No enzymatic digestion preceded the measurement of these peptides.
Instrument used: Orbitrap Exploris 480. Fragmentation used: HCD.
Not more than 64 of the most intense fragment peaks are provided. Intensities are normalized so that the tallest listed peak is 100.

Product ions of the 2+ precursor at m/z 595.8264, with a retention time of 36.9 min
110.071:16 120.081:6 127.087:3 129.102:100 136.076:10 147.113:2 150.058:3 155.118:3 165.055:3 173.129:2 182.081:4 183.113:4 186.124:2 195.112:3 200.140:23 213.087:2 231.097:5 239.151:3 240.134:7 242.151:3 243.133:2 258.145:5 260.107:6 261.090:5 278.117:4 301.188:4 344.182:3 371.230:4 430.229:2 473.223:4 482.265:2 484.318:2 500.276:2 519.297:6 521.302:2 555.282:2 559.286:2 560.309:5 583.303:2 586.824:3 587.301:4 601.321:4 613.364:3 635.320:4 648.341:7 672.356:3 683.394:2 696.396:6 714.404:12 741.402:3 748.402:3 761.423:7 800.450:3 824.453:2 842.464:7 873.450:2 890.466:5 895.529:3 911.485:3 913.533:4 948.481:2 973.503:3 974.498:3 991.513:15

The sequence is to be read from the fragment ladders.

The precursor is at m/z 595.8264, its charge is 2+, and its neutral mass is 1189.638 Da.

Starting from water plus a proton (19.018), the y series reads from the C-terminus:
y1 150.058: +131.040 = M
y2 278.117: +128.059 = Q
y4 519.297: +241.180 = a gap consistent with K + L/I
y5 648.341: +129.044 = E
y6 761.423: +113.082 = L/I
y7 890.466: +129.043 = E
y8 991.513: +101.047 = T
Delta mass, final y ion to intact peptide (MH+): 199.13 = a gap consistent with A + K

b ladder (N-terminus first), start = proton (1.007):
b2 200.140: +199.133 = a gap consistent with A + K
b3 301.188: +101.048 = T
b4 430.229: +129.041 = E
b6 672.356: +242.127 = a gap consistent with E + L/I, or K + N
b7 800.450: +128.094 = K
b8 913.533: +113.083 = L/I
Step from the final b ion to the whole peptide (MH+ - H2O): 259.10 = a gap consistent with C + R, or M + Q

Sequence with mass gaps: [199.133 Da]TELEKLQM. L = Leu or Ile.

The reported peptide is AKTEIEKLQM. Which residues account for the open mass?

Gap 199.133 -> AK (199.132)
Its calculated mass is 1189.638 Da, and the precursor gives 1189.638.

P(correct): 0.99
Explained peaks: y1 at 150.058 | b2-17 at 183.113 | b2 at 200.140 | y2-18 at 260.107 | y2-17 at 261.090 | y2 at 278.117 | b3 at 301.188 | int(TEI) at 344.182 | int(IEK) at 371.230 | b4 at 430.229 | int(TEIE) at 473.223 | y4 at 519.297 | b9^2+ at 521.302 | y9^2+ at 560.309 | prec-18^2+ at 586.824 | y5 at 648.341 | b6 at 672.356 | y6 at 761.423 | b7 at 800.450 | y7 at 890.466 | b8-18 at 895.529 | b8 at 913.533 | y8-18 at 973.503 | y8-18 13C at 974.498 | y8 at 991.513